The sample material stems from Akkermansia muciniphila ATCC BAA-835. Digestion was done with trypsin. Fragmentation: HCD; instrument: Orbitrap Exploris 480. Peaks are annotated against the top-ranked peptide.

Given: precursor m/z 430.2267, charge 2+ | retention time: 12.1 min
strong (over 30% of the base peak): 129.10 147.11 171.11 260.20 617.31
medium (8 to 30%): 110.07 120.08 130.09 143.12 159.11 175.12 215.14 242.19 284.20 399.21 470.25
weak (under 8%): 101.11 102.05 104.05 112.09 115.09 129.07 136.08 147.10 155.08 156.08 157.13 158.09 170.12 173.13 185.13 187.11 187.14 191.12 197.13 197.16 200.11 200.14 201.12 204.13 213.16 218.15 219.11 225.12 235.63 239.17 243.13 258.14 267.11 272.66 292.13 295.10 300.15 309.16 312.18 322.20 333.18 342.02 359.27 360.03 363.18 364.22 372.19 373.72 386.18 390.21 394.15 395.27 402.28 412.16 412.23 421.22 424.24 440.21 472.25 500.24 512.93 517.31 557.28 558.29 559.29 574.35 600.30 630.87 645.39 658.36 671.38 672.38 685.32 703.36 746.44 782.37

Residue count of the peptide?
Residues: 7.

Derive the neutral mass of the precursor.
858.439 Da [(m/z − 1.00728) × 2].

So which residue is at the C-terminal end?
Arginine (R)

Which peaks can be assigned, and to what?
- y5, 617.31
- a2, 215.14
- y4, 470.25
- immonium H, 110.07
- immonium F, 120.08
- y3, 399.21
- y1, 175.12
- y5^2, 309.16
- prec-H2O^2, 421.22
- b2, 243.13
- b3-H2O, 372.19
- b6, 685.32
- immonium R-NH3, 112.09
- a1, 102.05
- y2, 312.18
- y4^2, 235.63
- b2-H2O, 225.12
- y1-NH3, 158.09
- y5-H2O^2, 300.15

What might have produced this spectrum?
EIFASHR (98%)

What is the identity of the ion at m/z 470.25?
The m/z 470.25 peak is y4, meaning the last 4 residues (ASHR), charge 1+.